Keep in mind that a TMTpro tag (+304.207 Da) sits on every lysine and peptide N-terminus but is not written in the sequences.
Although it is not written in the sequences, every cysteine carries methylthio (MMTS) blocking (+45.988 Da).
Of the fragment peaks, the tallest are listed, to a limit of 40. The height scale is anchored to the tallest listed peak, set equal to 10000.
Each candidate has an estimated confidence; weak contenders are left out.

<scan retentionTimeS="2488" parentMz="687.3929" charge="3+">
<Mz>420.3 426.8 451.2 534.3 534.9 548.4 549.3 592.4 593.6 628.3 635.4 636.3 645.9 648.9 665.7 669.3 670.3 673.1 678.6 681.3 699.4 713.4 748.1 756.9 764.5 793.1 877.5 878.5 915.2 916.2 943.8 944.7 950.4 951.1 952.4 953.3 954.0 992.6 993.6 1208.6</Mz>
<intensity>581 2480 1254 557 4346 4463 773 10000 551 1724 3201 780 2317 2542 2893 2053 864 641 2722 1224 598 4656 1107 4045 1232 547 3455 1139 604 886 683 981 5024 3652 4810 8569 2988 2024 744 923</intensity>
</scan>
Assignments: 451.2 is y1+ +K, 548.4 is y2+ +P, 635.4 is y3+ +S, 764.5 is y4+ +E, 877.5 is y5+ +I, 992.6 is y6+ +D, 1208.6 is y8+ +TD, 426.8 is b2++ +KD, 534.9 is b4++ +TD, 592.4 is b5++ +D, 648.9 is b6++ +I, 713.4 is b7++ +E, 756.9 is b8++ +S, 748.1 is b8-H2O++, 681.3 is precursor-H2O+++, 549.3 is y2+ isotope, 636.3 is y3+ isotope, 878.5 is y5+ isotope, 993.6 is y6+ isotope
Peptide: KDTDDIESPK [very high]
Modifications: only the fixed ones; Calculated mass: 2059.1619 Da; Intensity explained: 53%; Backbone bonds with an ion: 7 of 9; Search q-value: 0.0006; Protein: LIM and calponin homology domains-containing protein 1 (LIMCH1, Q9UPQ0); Position in protein: 162-171; Precursor neutral mass: 2059.157 Da; Order not fixed by the main ion series: K1-D2, T3-D4

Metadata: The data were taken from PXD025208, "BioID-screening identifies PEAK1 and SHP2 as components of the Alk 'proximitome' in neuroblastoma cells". In terms of species, the sample is from Homo sapiens. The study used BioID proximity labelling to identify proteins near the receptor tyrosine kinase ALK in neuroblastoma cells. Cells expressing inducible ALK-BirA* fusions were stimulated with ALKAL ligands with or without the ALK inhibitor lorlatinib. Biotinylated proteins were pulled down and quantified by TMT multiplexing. Experimental condition: strain: neuroblastoma cell line expressing inducible ALK-BirA*; material: cells; extract: streptavidin pull-down of biotinylated proteins. Protease: trypsin. Setup: Orbitrap Fusion Lumos, CID. Low-resolution MS/MS; allow 0.5 m/z on fragment masses.